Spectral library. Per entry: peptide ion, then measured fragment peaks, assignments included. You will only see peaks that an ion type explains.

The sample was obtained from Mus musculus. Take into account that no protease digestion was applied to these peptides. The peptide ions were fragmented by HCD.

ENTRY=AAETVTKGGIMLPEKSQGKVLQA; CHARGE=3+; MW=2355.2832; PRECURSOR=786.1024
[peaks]
104.053 ... 397 "immonium M", 115.087 ... 484 "a2", 143.082 ... 876 "b2",
200.103 ... 1000 "y2-18", 201.087 ... 899 "y2-17", 201.124 ... 232 "internal TV",
218.114 ... 802 "y2", 227.103 ... 439 "internal PE", 230.150 ... 245 "internal TK",
242.150 ... 599 "internal LQ", 272.124 ... 326 "b3", 331.198 ... 327 "y3",
355.162 ... 517 "b4-18", 355.198 ... 501 "internal PEK", 373.172 ... 438 "b4",
454.230 ... 527 "b5-18", 472.241 ... 244 "b5", 479.788 ... 204 "y9^2",
592.836 ... 842 "y11^2", 615.384 ... 209 "y6", 828.462 ... 282 "y16^2",
830.474 ... 426 "y8", 928.511 ... 489 "b10", 943.033 ... 377 "y18^2",
1059.552 ... 437 "b11", 1070.098 ... 192 "b21^2", 1172.636 ... 345 "b12",
1184.666 ... 599 "y11"
Assignment confidence: high

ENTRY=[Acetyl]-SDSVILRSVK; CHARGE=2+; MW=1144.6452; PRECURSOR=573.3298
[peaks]
102.055 ... 237 "a1", 129.102 ... 239 "y1-18", 130.050 ... 474 "b1",
130.086 ... 332 "y1-17", 147.113 ... 522 "y1", 185.056 ... 311 "internal DS-18",
203.066 ... 164 "internal DS", 227.066 ... 725 "b2-18", 245.077 ... 447 "b2",
304.114 ... 300 "a3", 314.098 ... 984 "b3-18", 332.109 ... 555 "b3",
413.167 ... 568 "b4-18", 431.177 ... 264 "b4", 451.295 ... 448 "y8^2",
489.314 ... 243 "y4", 508.809 ... 178 "y9^2", 602.398 ... 539 "y5",
715.482 ... 1000 "y6", 814.551 ... 254 "y7"
Assignment confidence: high

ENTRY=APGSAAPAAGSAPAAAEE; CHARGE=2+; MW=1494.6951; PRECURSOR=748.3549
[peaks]
130.050 ... 168 "y1-18", 141.103 ... 191 "a2", 143.082 ... 164 "internal AA",
145.061 ... 132 "internal GS", 148.061 ... 290 "y1", 169.098 ... 493 "b2",
173.093 ... 196 "internal AE-28", 201.087 ... 498 "internal AE", 240.135 ... 776 "internal AAP",
259.093 ... 1000 "y2-18", 272.125 ... 121 "internal AAE", 277.104 ... 230 "y2",
311.172 ... 369 "internal AAPA", 348.141 ... 110 "y3", 366.178 ... 127 "b5-18",
384.188 ... 251 "b5", 437.215 ... 231 "b6-18", 440.215 ... 245 "internal PAAAE",
455.226 ... 520 "b6", 587.268 ... 487 "y6", 623.316 ... 199 "b8",
694.353 ... 215 "b9", 820.396 ... 162 "b11-18", 838.406 ... 135 "b11",
891.433 ... 256 "b12-18", 909.444 ... 604 "b12"
Assignment confidence: high